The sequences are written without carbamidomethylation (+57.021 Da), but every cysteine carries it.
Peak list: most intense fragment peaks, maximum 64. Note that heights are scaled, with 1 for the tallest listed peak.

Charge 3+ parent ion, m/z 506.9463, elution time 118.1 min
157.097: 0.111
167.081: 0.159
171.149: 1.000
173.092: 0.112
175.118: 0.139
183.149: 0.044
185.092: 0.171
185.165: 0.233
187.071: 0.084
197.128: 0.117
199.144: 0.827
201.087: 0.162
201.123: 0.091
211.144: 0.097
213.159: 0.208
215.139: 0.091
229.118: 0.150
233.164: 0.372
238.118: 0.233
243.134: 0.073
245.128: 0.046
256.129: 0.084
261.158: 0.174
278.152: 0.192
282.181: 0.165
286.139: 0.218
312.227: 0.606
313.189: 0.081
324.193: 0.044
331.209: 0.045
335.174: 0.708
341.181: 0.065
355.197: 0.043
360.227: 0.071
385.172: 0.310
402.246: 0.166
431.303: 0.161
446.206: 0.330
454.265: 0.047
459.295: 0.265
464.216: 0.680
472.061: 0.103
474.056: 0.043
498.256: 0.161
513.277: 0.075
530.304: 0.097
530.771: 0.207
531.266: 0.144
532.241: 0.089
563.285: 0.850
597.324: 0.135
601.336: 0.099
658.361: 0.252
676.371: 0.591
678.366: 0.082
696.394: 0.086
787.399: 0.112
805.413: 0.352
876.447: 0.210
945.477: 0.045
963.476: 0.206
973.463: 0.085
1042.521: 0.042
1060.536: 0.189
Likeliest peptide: VVLFPSAELVEGMK
P(correct): 0.99
Close rivals: none found
Mods: none; Mass error: +0.5 ppm; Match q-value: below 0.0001; Protein match: Efflux transporter, RND family, MFP subunit (SPO1497, Q5LTB7); Measured neutral mass: 1517.817 Da; Residues the ladder does not order: M13-K14
Peak annotations:
y2 278.152
y3 335.174
y4 464.216
y5 563.285
y6 676.371
y7 805.413
y8 876.447
y9 963.476
y10 1060.536
y10^2+ 530.771
b2 199.144
b3 312.227
b4 459.295
y4-H2O 446.206
y6-H2O 658.361
y7-H2O 787.399
y9-H2O 945.477
y10-H2O 1042.521
a2 171.149
a4 431.303
int(PS-CO) 157.097
int(PS-H2O) 167.081
int(AE-CO) 173.092
int(PS) 185.092
int(VL-CO) 185.165
int(EG) 187.071
int(AE) 201.087
int(VL) 213.159
int(EL-CO) 215.139
int(VE) 229.118
int(LF-CO) 233.164
int(PSA-H2O) 238.118
int(EL) 243.134
int(FP) 245.128
int(PSA) 256.129
int(LF) 261.158
int(VEG) 286.139
int(VLF) 360.227
int(PSAE) 385.172
int(PSAEL) 498.256
Probably co-isolated: VTDPLALFGAQAVGR, charge 3, m/z 505.61; its peaks: y1 175.118, b2 201.123, y3 331.209, y4 402.246, y5 530.304, b6 597.324

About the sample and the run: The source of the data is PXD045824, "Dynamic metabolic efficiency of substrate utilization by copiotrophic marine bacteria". Species in the dataset: Alteromonas macleodii and Ruegeria pomeroyi DSS-3. Experimental condition: strain: DSS-3; material: cells; medium: acetate. The protease here was trypsin. Instrument used: Orbitrap Fusion.